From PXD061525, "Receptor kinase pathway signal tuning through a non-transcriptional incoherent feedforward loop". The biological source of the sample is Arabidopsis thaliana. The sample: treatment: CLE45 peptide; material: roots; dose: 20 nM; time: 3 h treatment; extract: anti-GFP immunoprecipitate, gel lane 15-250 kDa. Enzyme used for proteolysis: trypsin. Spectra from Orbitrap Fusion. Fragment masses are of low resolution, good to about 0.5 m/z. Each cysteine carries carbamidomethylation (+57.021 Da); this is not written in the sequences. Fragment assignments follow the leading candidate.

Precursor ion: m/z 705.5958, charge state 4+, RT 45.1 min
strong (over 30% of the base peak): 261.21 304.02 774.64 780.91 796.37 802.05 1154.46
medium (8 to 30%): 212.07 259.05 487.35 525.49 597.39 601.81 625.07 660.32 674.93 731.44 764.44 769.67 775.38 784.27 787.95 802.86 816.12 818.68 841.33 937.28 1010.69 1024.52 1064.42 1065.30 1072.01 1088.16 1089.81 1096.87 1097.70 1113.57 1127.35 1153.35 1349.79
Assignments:
  261.21 y2
  304.02 b3
  487.35 y4
  525.49 y9^2+ or y14^3+
  625.07 y17^3+
  674.93 y12^2+
  731.44 y20^3+
  769.67 y21^3+
  774.64 y7
  802.05 y22^3+
  816.12 y15^2+
  937.28 y17^2+
  1010.69 y18^2+
  1096.87 y20^2+
Proposed peptides:
1) DGMLPNGDFELGPKPSDM[+15.9949]KGTEILNK 90%
Modified residues: oxidation on M18 | Theoretical neutral mass: 2818.3517 Da | Intensity explained: 41% | Backbone bonds with an ion: 11 of 25 | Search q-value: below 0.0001 | Order not fixed by the main ion series: D1-M3, G7-D8, E10-L11, G12-K14, P15-K19, G20-E22, N25-K26